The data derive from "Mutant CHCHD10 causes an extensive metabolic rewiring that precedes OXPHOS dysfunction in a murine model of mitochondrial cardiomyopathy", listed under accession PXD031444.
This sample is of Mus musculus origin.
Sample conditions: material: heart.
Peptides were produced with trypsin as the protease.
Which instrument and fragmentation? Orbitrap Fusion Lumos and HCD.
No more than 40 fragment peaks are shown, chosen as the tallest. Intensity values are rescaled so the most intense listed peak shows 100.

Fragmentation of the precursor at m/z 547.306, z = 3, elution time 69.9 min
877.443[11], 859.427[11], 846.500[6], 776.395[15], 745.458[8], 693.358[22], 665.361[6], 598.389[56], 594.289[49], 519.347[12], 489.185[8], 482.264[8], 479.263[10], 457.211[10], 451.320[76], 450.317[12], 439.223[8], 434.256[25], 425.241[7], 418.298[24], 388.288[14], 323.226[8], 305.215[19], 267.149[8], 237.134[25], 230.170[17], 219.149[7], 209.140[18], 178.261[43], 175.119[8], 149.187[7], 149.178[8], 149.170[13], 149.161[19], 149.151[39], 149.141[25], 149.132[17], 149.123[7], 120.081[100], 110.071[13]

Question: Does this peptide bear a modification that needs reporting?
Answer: Yes. Mods: a TMTpro tag on K11.

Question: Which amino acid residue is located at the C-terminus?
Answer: Lysine, i.e. K.

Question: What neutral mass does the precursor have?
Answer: Taking the proton mass 1.00728 off the m/z and then multiplying by 3 gives 1638.896 Da.

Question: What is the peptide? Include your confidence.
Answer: HVLEDVTTFFK(+304.21)
Estimated confidence: firm

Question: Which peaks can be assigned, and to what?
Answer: 451.320 y1+ | 598.389 y2+ | 745.458 y3+ | 846.500 y4+ | 237.134 b2+ | 479.263 b4+ | 594.289 b5+ | 693.358 b6+ | 776.395 b7-H2O+ | 877.443 b8-H2O+ | 439.223 b8-H2O++ | 209.140 a2+ | 665.361 a6+ | 110.071 immonium H | 120.081 immonium F | 305.215 intact tag

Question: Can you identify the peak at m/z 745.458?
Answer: m/z 745.458 = y3+; the last 3 residues (FFK), charge 1+.

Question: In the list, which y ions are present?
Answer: y1, y2, y3 and y4.